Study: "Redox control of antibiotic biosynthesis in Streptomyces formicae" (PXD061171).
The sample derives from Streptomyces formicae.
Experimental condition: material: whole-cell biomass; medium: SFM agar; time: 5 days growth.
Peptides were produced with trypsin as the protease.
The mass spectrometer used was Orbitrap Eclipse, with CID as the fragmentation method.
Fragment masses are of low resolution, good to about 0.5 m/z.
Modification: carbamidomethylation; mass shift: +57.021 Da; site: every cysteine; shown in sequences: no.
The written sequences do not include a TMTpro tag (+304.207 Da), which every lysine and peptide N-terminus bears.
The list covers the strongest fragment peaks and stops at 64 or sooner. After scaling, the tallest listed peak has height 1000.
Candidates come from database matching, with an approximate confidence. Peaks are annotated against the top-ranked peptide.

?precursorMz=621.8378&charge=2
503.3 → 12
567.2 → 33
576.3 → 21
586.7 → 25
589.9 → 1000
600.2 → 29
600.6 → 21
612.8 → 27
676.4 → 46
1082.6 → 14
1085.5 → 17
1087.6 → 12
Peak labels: 676.4 -> y6 | 567.2 -> b2 +M[+15.9949]D | 612.8 -> parent-H2O^2
First choice: M[+15.9949]DLSLSTR
Confidence: 60%
Could also be: other - 40%
Observed mass: 1241.661 Da